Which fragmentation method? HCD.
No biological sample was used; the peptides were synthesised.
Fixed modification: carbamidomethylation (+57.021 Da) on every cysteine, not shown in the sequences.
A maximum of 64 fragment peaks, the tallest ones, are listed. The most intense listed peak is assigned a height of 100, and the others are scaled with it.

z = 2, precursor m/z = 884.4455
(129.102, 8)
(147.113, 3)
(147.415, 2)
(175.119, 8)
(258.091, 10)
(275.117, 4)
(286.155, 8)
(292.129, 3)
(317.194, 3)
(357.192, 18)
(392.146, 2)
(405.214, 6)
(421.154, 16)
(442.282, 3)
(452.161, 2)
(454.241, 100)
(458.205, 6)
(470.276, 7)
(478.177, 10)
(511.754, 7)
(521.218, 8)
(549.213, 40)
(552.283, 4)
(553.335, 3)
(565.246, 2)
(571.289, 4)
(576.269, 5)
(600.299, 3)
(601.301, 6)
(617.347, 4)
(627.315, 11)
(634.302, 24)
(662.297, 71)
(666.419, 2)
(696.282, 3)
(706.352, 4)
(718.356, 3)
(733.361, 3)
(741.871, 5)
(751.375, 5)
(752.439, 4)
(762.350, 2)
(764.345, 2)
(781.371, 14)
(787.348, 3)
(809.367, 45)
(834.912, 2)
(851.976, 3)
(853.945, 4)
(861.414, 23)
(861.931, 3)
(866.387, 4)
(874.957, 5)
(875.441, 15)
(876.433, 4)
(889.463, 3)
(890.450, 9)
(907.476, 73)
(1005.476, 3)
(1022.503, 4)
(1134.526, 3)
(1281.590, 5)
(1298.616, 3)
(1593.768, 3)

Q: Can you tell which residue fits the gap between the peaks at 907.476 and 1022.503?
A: It works out to 115.027, which fits aspartate (D) (residue mass 115.027).

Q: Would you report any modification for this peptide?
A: The answer is no.

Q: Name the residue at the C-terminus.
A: Arginine [R].

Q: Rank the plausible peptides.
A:
- VWALFEDPYSSRAAR	99%

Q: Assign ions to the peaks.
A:
* 454.241 = y8 2+
* 907.476 = y8
* 861.414 = b7
* 357.192 = b3
* 875.441 = parent-H2O 2+
* 890.450 = y8-NH3
* 175.119 = y1
* 286.155 = b2
* 511.754 = y9 2+
* 470.276 = b4
* 741.871 = y13 2+
* 1281.590 = y11-NH3
* 706.352 = y12 2+
* 617.347 = b5
* 1022.503 = y9
* 1298.616 = y11
* 1005.476 = y9-NH3
* 1134.526 = y10-NH3
* 1593.768 = b14
* 889.463 = y8-H2O
* 733.361 = y13-NH3 2+
* 442.282 = a4
* 317.194 = y3
* 834.912 = y14 2+
* 392.146 = int(FED)

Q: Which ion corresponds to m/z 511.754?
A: m/z 511.754 is identified as y9 2+, representing the last 9 residues (DPYSSRAAR), charge 2+.

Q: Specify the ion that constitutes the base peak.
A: The peak at m/z 454.241 comes from y8 2+, that is, the last 8 residues (PYSSRAAR), charge 2+.

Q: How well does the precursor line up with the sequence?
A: Theoretical m/z = 884.4443, thus error = +1.4 ppm.